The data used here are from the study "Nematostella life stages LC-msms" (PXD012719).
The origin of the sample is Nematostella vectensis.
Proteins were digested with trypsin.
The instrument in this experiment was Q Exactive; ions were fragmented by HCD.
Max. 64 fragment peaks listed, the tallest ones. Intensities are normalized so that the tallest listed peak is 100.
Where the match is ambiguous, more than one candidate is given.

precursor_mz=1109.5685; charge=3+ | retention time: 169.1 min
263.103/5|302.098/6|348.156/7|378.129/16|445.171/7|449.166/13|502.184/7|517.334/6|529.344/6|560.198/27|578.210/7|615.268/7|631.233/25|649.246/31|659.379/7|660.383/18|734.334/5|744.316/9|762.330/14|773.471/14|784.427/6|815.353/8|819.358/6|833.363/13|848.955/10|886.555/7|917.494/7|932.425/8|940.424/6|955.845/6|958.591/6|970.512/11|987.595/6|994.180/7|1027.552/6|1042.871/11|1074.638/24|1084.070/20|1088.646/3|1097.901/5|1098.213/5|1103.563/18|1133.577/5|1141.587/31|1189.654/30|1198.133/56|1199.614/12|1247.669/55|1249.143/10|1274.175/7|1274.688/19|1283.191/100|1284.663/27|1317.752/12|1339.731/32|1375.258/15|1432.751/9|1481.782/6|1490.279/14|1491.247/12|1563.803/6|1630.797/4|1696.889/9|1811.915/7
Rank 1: EAFDDAIAVLDNLKDESYKDSTLIMQLLR
Estimated confidence: 0.99
Modified residues: none
Formula: C146H236N36O50S
Monoisotopic mass: 3325.6752 Da
Mass error: +2.6 ppm
Explained intensity: 84%
Bonds covered: 22 of 28
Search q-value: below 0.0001
Protein match: 14-3-3 domain-containing protein (NEMVEDRAFT_v1g165473, A7S252)
Location: 202-230
Measured neutral mass: 3325.684 Da
Order not shown by the fragments: E1-A2, N12-L13, S17-Y18, Q26-R29
Interpreted peaks:
- 1283.191: y_22²⁺
- 1198.133: y_20²⁺
- 1247.669: y_21²⁺
- 1339.731: y_23²⁺
- 649.246: b_6
- 1141.587: y_19²⁺
- 1189.654: y_10
- 560.198: b_5-H2O
- 631.233: b_6-H2O
- 1074.638: y_9
- 1084.070: y_18²⁺
- 1274.688: y_22-NH3²⁺
- 1103.563: precursor-H2O³⁺
- 660.383: y_5
- 378.129: int FDD
- 1375.258: y_24²⁺
- 762.330: b_7
- 1490.279: y_26²⁺
- 773.471: y_6
- 449.166: int AFDD
- 833.363: b_8
- 1317.752: y_11
- 1042.871: y_27³⁺
- 970.512: y_16²⁺
- 848.955: y_14²⁺
- 1432.751: y_25²⁺
- 1696.889: y_14
- 744.316: b_7-H2O
- 932.425: b_9
- 815.353: b_8-H2O
- 578.210: b_5
- 1811.915: y_15
- 886.555: y_7
- 445.171: b_4-H2O
- 348.156: b_3
- 1274.175: y_22-H2O²⁺
- 659.379: y_11²⁺
- 1481.782: y_26-NH3²⁺
- 784.427: y_13²⁺
- 987.595: y_8
- 1563.803: y_27²⁺
- 529.344: y_4
- 302.098: int DDA
- 263.103: int FD
- 734.334: a_7
- 1630.797: b_15